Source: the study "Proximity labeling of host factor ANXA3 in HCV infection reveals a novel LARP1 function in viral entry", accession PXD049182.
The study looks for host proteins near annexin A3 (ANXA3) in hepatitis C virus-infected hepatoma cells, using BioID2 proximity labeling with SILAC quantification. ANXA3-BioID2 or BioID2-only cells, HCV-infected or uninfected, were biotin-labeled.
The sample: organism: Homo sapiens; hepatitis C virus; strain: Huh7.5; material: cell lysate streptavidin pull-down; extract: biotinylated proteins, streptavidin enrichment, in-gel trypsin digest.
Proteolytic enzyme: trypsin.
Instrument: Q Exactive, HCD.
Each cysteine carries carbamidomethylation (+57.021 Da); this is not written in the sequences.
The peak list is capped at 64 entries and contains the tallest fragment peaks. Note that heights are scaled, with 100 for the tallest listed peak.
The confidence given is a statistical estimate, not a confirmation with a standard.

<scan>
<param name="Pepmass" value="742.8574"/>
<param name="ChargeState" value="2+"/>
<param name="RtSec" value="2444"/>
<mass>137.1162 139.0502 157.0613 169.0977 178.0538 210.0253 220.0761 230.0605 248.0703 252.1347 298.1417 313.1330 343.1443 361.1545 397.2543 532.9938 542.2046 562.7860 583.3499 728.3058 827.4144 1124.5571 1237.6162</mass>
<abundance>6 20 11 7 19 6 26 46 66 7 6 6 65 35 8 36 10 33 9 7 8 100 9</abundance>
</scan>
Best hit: CSLPAEEDSVLEK[+8.0142]
Probability correct: 90%
Modifications: a heavy SILAC label on K13; Monoisotopic mass: 1483.6956 Da; Precursor error: +3.1 ppm; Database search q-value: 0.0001; Protein: Microtubule-associated protein 4 (MAP4, P27816); Observed mass: 1483.700 Da; Residues whose order the peaks leave open: C1-S2, P4-E6, E7-D8, S9-V10, L11-K13
Fragment assignments:
m/z 137.12: y1-H2O
m/z 169.10: PA internal
m/z 220.08: a2
m/z 230.06: b2-H2O
m/z 248.07: b2
m/z 298.14: PAE internal
m/z 343.14: b3-H2O
m/z 361.15: b3
m/z 397.25: y3
m/z 562.79: y10^2
m/z 583.35: y5
m/z 827.41: y7
m/z 1124.56: y10
m/z 1237.62: y11